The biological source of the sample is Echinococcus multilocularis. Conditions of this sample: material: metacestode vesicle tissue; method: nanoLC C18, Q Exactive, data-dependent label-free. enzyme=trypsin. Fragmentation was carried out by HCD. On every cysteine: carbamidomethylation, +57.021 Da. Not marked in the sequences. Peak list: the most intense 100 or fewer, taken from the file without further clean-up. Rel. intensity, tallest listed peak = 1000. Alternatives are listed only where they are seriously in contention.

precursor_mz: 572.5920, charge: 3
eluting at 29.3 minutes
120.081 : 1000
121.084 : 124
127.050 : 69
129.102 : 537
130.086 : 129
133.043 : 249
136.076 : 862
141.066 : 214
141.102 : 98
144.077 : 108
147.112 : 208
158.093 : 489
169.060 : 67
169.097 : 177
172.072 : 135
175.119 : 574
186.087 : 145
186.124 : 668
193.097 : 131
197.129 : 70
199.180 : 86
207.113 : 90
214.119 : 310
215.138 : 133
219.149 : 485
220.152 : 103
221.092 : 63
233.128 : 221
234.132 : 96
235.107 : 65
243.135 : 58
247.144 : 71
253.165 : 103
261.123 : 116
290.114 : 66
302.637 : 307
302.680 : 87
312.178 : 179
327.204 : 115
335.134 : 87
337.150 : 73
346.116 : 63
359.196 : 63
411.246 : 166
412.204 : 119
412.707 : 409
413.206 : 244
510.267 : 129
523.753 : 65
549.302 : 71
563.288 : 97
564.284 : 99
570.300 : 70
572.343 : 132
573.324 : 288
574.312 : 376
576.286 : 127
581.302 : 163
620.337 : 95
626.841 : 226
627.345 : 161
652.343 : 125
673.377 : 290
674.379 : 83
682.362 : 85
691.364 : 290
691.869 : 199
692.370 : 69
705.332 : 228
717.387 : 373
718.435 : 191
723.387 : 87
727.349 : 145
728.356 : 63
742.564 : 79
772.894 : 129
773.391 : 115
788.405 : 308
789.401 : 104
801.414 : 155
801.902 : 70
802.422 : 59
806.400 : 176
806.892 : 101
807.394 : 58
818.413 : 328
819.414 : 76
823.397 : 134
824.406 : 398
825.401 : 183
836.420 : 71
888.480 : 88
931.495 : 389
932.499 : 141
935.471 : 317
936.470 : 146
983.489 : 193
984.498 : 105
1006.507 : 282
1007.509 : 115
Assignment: NACGSGYAFDVYVHR 0.99
Elemental formula: C75H106N22O23S
Precursor error: +1.2 ppm
Bond coverage: 10 of 14
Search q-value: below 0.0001
Source protein: NADH dehydrogenase [ubiquinone] flavoprotein 1, mitochondrial (EmuJ_000366000, A0A068XW09)
Taxon: Echinococcus multilocularis
Residues the ladder does not order: N1-A2, G4-Y7
Peaks accounted for:
175.12 → y1
312.18 → y2
411.25 → y3
574.31 → y4
673.38 → y5
788.41 → y6
935.47 → y7
1006.51 → y8
186.09 → b2
346.12 → b3
576.29 → y9-H2O 2+
169.06 → b2-NH3
158.09 → a2
120.08 → imm F
133.04 → imm C(cam)
136.08 → imm Y
121.08 → imm F M+1
674.38 → y5 M+1
936.47 → y7 M+1
1007.51 → y8 M+1
Likely also present: NVILESQWR (2+), giving b2 214.12, b3 327.20, y5 705.33, y6 818.41, y7 931.50